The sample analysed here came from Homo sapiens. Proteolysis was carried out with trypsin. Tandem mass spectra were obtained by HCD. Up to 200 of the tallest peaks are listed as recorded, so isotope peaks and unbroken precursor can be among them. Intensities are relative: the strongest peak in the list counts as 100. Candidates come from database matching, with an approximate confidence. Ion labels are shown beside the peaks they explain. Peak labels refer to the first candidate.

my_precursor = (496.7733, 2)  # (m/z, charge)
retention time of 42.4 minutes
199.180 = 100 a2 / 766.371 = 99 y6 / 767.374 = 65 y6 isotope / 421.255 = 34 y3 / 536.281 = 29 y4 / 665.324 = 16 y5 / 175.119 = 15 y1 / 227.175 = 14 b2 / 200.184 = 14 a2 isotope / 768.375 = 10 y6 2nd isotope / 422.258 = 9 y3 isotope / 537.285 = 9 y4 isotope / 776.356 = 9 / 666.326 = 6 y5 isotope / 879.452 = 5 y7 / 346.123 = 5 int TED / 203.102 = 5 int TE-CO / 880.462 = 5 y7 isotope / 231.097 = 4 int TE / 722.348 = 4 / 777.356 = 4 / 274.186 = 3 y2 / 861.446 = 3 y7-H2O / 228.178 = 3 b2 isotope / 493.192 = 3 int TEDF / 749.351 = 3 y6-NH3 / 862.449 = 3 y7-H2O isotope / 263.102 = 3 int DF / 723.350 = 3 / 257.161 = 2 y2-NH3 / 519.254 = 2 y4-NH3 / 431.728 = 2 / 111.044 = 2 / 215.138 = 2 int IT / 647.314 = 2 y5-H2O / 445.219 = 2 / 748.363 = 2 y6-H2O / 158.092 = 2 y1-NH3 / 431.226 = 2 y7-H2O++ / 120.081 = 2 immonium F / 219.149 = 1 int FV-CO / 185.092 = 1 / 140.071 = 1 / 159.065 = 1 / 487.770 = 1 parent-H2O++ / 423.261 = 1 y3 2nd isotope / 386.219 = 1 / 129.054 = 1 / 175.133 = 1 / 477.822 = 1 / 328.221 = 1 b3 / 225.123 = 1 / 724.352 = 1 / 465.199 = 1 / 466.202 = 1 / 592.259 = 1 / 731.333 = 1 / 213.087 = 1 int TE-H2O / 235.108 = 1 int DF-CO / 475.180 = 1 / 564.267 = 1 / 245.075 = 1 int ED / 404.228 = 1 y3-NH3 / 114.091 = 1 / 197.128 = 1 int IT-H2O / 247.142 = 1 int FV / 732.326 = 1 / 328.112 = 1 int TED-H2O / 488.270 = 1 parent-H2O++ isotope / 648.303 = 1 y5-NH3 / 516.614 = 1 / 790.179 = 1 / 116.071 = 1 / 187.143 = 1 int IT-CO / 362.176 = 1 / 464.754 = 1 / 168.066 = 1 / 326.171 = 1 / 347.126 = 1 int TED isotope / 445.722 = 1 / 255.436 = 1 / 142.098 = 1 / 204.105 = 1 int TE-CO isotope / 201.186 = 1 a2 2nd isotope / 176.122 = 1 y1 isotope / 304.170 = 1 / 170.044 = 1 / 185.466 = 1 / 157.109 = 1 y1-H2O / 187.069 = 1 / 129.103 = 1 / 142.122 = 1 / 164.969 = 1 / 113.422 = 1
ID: LITEDFVR (probable)
Elemental formula: C45H73N11O14
Theoretical neutral mass: 991.5338 Da
Precursor mass error: -1.8 ppm
Bonds covered: 7 of 7